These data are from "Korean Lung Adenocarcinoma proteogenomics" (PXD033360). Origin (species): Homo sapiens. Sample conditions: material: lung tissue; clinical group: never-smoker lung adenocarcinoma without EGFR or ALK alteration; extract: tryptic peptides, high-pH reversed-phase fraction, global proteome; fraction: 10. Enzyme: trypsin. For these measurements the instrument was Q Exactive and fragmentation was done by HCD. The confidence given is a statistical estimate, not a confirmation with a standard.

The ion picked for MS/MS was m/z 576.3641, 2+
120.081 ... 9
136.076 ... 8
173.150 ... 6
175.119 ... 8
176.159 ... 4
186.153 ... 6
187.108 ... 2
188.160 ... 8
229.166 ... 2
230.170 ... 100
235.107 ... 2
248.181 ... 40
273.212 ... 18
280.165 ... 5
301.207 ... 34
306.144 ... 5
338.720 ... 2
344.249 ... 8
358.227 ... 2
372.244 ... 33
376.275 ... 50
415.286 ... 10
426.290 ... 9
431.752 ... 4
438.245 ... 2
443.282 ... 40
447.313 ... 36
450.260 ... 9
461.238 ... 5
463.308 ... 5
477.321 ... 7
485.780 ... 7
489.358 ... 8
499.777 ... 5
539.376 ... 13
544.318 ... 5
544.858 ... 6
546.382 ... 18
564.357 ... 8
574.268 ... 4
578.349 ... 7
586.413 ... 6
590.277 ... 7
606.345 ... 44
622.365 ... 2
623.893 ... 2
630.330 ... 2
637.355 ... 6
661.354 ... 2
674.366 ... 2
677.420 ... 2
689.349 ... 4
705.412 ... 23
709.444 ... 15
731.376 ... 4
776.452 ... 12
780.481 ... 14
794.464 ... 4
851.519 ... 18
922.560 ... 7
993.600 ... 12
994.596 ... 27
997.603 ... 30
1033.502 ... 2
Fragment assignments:
376.275 → y1 +K(+229.16)
447.313 → y2 +A
546.382 → y3 +V
709.444 → y4 +Y
780.481 → y5 +A
851.519 → y6 +A
301.207 → b1 +(+229.16)-A
372.244 → b2 +A
443.282 → b3 +A
606.345 → b4 +Y
705.412 → b5 +V
776.452 → b6 +A
273.212 → a1
344.249 → a2
415.286 → a3
578.349 → a4
677.420 → a5
235.107 → int(AY)
306.144 → int(AAY)
136.076 → imm Y
230.170 → tag ion
Sequences that fit:
1. (+229.16)-AAAYVAK(+229.16) 99%
Mods: a TMT 6/10/11-plex tag on the N-terminus and a TMT 6/10/11-plex tag on K7; Elemental formula: C48[13C]8H92N10[15N]2O13; Calculated monoisotopic mass: 1150.7116 Da; Error: +1.8 ppm; Intensity explained: 61%; Bonds covered: 6 of 6; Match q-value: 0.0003; From protein: ATP-dependent RNA helicase DHX58 (DHX58, Q96C10); Neutral mass: 1150.714 Da; Residues the ladder does not order: none